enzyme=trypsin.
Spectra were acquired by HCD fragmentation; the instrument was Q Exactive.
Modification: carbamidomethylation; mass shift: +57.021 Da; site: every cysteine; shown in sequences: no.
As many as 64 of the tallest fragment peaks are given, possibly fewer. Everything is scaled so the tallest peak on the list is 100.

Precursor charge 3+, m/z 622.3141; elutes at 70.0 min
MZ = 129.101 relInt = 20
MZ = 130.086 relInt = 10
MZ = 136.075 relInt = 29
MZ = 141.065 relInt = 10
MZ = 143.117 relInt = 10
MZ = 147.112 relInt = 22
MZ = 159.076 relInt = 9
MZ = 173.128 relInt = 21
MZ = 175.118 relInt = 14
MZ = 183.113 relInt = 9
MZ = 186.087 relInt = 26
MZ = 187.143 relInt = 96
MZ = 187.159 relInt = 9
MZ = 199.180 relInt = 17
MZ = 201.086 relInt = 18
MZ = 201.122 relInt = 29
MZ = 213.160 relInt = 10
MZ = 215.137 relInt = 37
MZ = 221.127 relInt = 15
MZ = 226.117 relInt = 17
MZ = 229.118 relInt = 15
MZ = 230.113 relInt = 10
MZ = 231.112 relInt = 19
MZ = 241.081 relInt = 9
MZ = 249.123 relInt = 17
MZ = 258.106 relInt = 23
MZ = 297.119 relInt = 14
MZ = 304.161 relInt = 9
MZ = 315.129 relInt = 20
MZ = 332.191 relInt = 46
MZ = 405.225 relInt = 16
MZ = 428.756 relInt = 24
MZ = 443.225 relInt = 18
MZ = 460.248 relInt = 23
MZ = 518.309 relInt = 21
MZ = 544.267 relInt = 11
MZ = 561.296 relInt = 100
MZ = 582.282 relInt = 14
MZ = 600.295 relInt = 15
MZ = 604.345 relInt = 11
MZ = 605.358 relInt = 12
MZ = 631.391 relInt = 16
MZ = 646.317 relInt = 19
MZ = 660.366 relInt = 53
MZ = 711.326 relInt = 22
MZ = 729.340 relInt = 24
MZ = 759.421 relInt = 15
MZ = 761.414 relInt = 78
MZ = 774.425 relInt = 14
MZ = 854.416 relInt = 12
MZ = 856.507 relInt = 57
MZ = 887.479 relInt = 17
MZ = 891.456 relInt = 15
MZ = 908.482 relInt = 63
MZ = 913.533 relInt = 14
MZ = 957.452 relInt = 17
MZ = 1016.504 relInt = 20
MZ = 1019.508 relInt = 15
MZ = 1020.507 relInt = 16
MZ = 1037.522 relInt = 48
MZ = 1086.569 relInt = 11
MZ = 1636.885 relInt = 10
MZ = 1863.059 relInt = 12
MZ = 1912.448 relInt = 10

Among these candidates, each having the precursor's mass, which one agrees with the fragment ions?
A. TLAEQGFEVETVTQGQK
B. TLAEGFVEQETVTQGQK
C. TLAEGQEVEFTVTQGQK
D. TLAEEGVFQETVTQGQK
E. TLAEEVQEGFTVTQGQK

Selected: C, TLAEGQEVEFTVTQGQK. Count of matched b and y ions: 8 for A, 7 for B, 12 for C, 8 for D and 10 for E.

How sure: 0.99
Fragment assignments:
y(1)-H2O: 129.101
y(1)-NH3: 130.086
y(1): 147.112
int. TV-CO: 173.128
int. TV-H2O: 183.113
int. GQ: 186.087
a(2): 187.143
int. AE: 201.086
int. TV: 201.122
b(2): 215.137
int. FT-CO: 221.127
int. EV: 229.118
int. TQ: 230.113
int. FT-H2O: 231.112
int. FT: 249.123
int. QE: 258.106
int. EGQ-H2O: 297.119
int. EGQ: 315.129
y(3): 332.191
y(4)-NH3: 443.225
y(4): 460.248
y(5)-NH3: 544.267
y(5): 561.296
b(6)-H2O: 582.282
b(6): 600.295
y(6): 660.366
b(7)-H2O: 711.326
b(7): 729.340
y(7): 761.414
y(8)-NH3: 891.456
y(8): 908.482
b(9): 957.452
y(9)-H2O: 1019.508
y(9)-NH3: 1020.507
y(9): 1037.522